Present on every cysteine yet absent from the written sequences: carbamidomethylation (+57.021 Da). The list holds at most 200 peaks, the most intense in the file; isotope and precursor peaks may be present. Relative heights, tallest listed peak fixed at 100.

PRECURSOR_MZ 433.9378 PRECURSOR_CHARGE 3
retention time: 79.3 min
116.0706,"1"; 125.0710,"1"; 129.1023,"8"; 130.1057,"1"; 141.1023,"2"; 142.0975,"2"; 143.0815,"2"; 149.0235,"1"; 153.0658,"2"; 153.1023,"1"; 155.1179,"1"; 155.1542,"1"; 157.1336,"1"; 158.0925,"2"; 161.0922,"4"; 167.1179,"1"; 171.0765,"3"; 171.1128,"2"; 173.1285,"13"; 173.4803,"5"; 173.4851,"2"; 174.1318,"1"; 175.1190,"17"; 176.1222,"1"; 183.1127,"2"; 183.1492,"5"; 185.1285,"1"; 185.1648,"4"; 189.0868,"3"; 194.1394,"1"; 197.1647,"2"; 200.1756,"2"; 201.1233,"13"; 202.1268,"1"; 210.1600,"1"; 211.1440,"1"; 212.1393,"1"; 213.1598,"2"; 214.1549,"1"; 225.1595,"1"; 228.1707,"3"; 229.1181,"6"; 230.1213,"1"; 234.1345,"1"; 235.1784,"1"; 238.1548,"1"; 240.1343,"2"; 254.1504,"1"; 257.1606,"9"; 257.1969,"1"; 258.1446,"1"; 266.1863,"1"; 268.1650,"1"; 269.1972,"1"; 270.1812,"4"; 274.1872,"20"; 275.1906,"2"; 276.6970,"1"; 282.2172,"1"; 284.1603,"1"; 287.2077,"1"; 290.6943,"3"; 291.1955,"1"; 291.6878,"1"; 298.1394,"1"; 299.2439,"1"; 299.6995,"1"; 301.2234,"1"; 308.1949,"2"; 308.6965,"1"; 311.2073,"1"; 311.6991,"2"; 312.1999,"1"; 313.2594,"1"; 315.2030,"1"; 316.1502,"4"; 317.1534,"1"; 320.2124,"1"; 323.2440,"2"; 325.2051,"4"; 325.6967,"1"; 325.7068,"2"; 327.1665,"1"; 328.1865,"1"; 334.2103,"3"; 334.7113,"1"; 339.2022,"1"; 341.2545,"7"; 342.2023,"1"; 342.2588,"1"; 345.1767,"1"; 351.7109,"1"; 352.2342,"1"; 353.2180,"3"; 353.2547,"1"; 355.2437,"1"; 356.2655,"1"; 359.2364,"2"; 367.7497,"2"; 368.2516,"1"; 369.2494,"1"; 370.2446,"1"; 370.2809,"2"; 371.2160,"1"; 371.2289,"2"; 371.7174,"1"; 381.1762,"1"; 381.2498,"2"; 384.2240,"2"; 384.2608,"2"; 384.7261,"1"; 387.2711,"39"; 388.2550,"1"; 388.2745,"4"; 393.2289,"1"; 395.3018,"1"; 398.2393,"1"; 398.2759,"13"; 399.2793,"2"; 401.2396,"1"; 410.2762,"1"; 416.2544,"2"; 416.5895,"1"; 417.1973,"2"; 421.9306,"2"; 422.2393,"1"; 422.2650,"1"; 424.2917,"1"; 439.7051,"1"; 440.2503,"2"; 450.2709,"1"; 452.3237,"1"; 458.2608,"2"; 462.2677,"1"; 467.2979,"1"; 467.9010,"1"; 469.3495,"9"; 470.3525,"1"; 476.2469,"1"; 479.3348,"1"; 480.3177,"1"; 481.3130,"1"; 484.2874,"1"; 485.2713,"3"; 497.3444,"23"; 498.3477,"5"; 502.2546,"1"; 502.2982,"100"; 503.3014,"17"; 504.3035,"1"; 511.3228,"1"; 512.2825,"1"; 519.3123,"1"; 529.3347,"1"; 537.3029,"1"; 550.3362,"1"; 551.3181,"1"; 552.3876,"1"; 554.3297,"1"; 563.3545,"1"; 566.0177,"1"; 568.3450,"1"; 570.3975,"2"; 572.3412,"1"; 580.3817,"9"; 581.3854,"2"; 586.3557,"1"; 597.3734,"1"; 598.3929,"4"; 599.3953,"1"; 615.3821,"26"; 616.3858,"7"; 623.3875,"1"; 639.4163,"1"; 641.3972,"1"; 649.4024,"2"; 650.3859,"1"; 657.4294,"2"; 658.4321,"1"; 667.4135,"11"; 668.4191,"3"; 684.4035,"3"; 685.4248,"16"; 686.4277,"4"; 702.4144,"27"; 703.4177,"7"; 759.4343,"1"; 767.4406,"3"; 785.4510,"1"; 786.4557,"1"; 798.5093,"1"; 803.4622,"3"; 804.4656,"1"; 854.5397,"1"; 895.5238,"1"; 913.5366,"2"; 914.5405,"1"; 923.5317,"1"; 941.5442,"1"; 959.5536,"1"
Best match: KVIGVTSLDIVR
Certainty: 99%
Other possibilities: -
Modifications: none
Theoretical neutral mass: 1298.7922 Da
Mass error: -0.5 ppm
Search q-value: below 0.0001
Protein: malate dehydrogenase (MDH2, P93106)
Residues: 177-188
Order taken from the database: none
Fragment matches:
158.0925: y1-NH3
161.0922: internal TS-CO
171.0765: internal TS-H2O
171.1128: internal IG
173.1285: internal VT-CO
174.1318: internal VT-CO isotope
175.1190: y1
176.1222: y1 isotope
183.1127: internal VT-H2O
185.1648: internal VI-CO
189.0868: internal TS
194.1394: y3++
200.1756: a2
201.1233: internal VT
202.1268: internal VT isotope
210.1600: b2-H2O
211.1440: b2-NH3
213.1598: internal VI
228.1707: b2
229.1181: internal LD
230.1213: internal LD isotope
240.1343: internal GVT-H2O
257.1606: y2-NH3
258.1446: internal GVT
270.1812: internal VIG
274.1872: y2
275.1906: y2 isotope
290.6943: b6-H2O++
291.1955: b6-H2O++ isotope
298.1394: internal SLD-H2O
299.6995: b6++
308.1949: y5++
308.6965: y5++ isotope
313.2594: a3
316.1502: internal SLD
317.1534: internal SLD isotope
323.2440: b3-H2O
328.1865: internal DIV
334.2103: b7-H2O++
334.7113: b7-H2O++ isotope
341.2545: b3
342.2023: internal LDI
342.2588: b3 isotope
345.1767: internal GVTS
351.7109: y6++
369.2494: internal VIGV
370.2446: y3-NH3
370.2809: a4
371.2289: internal IGVT
381.2498: b4-NH3
387.2711: y3
388.2745: y3 isotope
393.2289: y7-H2O++
398.2759: b4
399.2793: b4 isotope
401.2396: internal VTSL
417.1973: internal TSLD
469.3495: a5
470.3525: a5 isotope
479.3348: b5-H2O
480.3177: b5-NH3
484.2874: y4-H2O
485.2713: y4-NH3
497.3444: b5
498.3477: b5 isotope
502.2982: y4
503.3014: y4 isotope
504.3035: y4 2nd isotope
570.3975: a6
580.3817: b6-H2O
581.3854: b6-H2O isotope
586.3557: y11++
597.3734: y5-H2O
598.3929: b6
599.3953: b6 isotope
615.3821: y5
616.3858: y5 isotope
657.4294: a7
658.4321: a7 isotope
667.4135: b7-H2O
668.4191: b7-H2O isotope
684.4035: y6-H2O
685.4248: b7
686.4277: b7 isotope
702.4144: y6
703.4177: y6 isotope
785.4510: y7-H2O
786.4557: y7-H2O isotope
798.5093: b8
803.4622: y7
804.4656: y7 isotope
895.5238: b9-H2O
913.5366: b9
914.5405: b9 isotope
941.5442: y9-H2O
959.5536: y9

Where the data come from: Sample source (organism): Chlamydomonas reinhardtii. Recorded for this sample: material: soluble secretome of mating gametes; extract: SDS-PAGE gel slice, tryptic digest. The proteins underwent trypsin digestion. Recorded with HCD fragmentation (instrument: Orbitrap Fusion).